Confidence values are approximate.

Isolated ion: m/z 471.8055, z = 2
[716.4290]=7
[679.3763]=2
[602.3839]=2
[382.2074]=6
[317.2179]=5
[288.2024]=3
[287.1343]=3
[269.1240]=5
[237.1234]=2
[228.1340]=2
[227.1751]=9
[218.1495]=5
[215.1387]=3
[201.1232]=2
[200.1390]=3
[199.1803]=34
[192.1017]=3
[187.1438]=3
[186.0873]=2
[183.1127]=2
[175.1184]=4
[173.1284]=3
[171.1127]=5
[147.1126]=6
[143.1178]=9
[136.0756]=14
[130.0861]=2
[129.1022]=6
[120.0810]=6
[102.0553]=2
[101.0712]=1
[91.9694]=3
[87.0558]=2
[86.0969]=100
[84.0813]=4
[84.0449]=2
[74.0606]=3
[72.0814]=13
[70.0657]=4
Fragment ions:
| m/z | ion |
|---|---|
| 147.1126 | y(1) |
| 218.1495 | y(2) |
| 317.2179 | y(3) |
| 602.3839 | y(6) |
| 716.4290 | y(7) |
| 227.1751 | b(2) |
| 129.1022 | y(1)-H2O |
| 130.0861 | y(1)-NH3 |
| 200.1390 | y(2)-H2O |
| 201.1232 | y(2)-NH3 |
| 199.1803 | a(2) |
| 143.1178 | internal-VA-CO |
| 171.1127 | internal-VA |
| 186.0873 | internal-NA |
| 187.1438 | internal-TI-CO |
| 215.1387 | internal-TI |
| 228.1340 | internal-LN |
| 269.1240 | internal-NAT-H2O |
| 287.1343 | internal-NAT |
| 72.0814 | imm(V) |
| 74.0606 | imm(T) |
| 84.0813 | imm(K-NH3) |
| 86.0969 | imm(L/I) |
| 87.0558 | imm(N) |
Top candidate: LLNATIVAK, 99%
Mods: none | Cleavages seen: 5 of 8 | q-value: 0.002 | Precursor neutral mass: 941.596 Da | Residues whose order the peaks leave open: A4-I6

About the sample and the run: Peptides were generated by digestion with trypsin. Instrument and fragmentation method: Q Exactive, HCD.